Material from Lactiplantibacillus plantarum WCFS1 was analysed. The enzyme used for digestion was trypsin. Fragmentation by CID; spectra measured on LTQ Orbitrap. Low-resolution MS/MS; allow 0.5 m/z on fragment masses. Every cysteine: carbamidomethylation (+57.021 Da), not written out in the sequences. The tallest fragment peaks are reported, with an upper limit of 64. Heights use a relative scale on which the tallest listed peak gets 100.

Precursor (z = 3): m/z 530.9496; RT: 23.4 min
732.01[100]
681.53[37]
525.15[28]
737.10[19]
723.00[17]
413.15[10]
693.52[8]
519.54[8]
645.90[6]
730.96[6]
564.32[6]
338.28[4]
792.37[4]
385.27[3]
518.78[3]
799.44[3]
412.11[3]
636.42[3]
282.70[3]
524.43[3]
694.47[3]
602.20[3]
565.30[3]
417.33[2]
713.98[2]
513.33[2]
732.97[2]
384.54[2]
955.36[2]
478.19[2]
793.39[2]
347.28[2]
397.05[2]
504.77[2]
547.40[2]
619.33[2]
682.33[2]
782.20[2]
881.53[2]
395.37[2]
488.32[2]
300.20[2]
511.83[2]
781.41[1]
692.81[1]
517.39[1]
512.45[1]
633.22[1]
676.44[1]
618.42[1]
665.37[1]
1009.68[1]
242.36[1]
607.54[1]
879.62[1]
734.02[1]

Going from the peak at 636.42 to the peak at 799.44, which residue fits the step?
The difference is 163.02, which corresponds to tyrosine (Y), residue mass 163.06.

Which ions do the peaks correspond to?
417.33 = y3 | 564.32 = y4 | 282.70 = y4++ | 693.52 = y5 | 792.37 = y6 | 645.90 = y10++ | 681.53 = y11++ | 732.01 = y12++ | 636.42 = b6 | 799.44 = b7 | 713.98 = b12-H2O++ | 723.00 = b12++ or y12-H2O++ | 525.15 = prec-H2O+++ | 565.30 = y4 isotope | 694.47 = y5 isotope | 793.39 = y6 isotope

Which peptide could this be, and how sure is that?
KTASTFYVEFNRK
Confidence in the match: 99%
Other possibilities: none in contention

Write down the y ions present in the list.
y3, y4, y5, y6, y10, y11 and y12.